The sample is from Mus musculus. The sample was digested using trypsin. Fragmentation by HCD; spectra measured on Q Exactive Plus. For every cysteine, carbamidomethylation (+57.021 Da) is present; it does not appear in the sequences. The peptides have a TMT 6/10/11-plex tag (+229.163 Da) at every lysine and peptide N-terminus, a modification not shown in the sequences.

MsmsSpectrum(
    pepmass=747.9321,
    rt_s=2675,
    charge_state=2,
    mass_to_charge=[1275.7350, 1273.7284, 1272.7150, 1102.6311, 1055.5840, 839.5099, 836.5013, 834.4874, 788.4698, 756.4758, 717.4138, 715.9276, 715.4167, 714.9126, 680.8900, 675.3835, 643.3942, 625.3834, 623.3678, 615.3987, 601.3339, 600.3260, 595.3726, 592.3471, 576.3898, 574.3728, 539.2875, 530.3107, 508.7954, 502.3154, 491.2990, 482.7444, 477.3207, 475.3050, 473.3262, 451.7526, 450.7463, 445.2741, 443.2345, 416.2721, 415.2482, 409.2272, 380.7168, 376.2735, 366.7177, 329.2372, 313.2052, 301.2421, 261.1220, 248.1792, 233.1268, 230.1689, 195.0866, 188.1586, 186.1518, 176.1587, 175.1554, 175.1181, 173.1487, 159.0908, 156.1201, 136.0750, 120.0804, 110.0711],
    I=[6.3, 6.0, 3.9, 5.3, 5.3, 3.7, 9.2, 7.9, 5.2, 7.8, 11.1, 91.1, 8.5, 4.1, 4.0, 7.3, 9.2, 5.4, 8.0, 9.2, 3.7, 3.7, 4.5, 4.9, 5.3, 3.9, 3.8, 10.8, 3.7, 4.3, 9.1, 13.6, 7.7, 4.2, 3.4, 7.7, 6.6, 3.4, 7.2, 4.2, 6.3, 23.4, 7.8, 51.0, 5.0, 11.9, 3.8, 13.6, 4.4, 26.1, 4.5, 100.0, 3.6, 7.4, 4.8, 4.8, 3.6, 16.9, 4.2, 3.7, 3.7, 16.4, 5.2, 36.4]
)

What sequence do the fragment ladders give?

The precursor appears at m/z 747.9321 with charge 2+; its neutral mass is 1493.850 Da.

y series, C-terminal residue first, counted from water plus a proton (19.018):
y1 376.2735: +357.2557 = K(+229.16)
y2 491.2990: +115.0255 = D
y3 592.3471: +101.0481 = T
The last y ion falls 902.51 short of MH+, which corresponds to a stretch of undetermined residues

b ions, from the N-terminus, starting at a proton (1.007):
b1 329.2372: +328.2299 = V with the terminal +229.16
b2 416.2721: +87.0349 = S
b3 530.3107: +114.0386 = N
b4 643.3942: +113.0835 = L/I
b5 756.4758: +113.0816 = L/I

Between the cleavages of b 756.4758 and y 592.3471, by the precursor mass: 147.04 = M(+15.99)

Match: VSNLLM(ox)TDK, calculated mass 1493.853 Da. The masses do not tell L from I, so that choice is not read from the ladders.

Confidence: confident, 99%
Explained peaks:
m/z 230.1689: cleaved tag
m/z 301.2421: a1
m/z 329.2372: b1
m/z 376.2735: y1
m/z 416.2721: b2
m/z 491.2990: y2
m/z 502.3154: a3
m/z 530.3107: b3
m/z 592.3471: y3
m/z 615.3987: a4
m/z 625.3834: b4-H2O
m/z 643.3942: b4
m/z 675.3835: y4-CH4SO
m/z 715.9276: parent-CH4SO^2
m/z 756.4758: b5
m/z 788.4698: y5-CH4SO
m/z 839.5099: b6-CH4SO
m/z 1055.5840: b8-CH4SO
m/z 1102.6311: y8-CH4SO